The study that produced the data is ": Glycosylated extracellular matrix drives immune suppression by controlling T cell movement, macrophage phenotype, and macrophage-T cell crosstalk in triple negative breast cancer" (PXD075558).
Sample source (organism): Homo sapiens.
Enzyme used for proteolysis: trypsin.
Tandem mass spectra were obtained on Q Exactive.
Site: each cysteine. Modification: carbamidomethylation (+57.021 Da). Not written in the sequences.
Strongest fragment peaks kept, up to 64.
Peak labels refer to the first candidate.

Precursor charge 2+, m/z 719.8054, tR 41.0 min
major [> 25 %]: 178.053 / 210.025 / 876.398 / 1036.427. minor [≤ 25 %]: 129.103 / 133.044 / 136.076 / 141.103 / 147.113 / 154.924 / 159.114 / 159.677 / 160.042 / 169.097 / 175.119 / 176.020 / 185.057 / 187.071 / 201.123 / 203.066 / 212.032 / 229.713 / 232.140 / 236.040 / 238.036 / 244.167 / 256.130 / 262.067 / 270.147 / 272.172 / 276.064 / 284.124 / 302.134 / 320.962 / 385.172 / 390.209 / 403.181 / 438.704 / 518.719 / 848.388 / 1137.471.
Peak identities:
m/z 175.119: y1 +R
m/z 232.140: y2 +G
m/z 390.209: y4 +GT
m/z 876.398: y8
m/z 438.704: y8++
m/z 1036.427: y9 +C
m/z 518.719: y9++
m/z 1137.471: y10 +T
m/z 203.066: b2 +DS
m/z 302.134: b3 +V
m/z 403.181: b4 +T
m/z 185.057: b2-H2O
m/z 284.124: b3-H2O
m/z 385.172: b4-H2O
m/z 201.123: VT internal
m/z 133.044: Imm-C(cam)
ID: DSVTCPTCQGTGR (confidence 99%)
Theoretical neutral mass: 1437.5977 Da | Precursor error: -1.0 ppm | Intensity explained: 60% | Bond coverage: 7 of 12 | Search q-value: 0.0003 | Protein match: Transmembrane protein 106B (TMEM106B, Q9NUM4) | Position in protein: 57-69 | Measured neutral mass: 1437.596 Da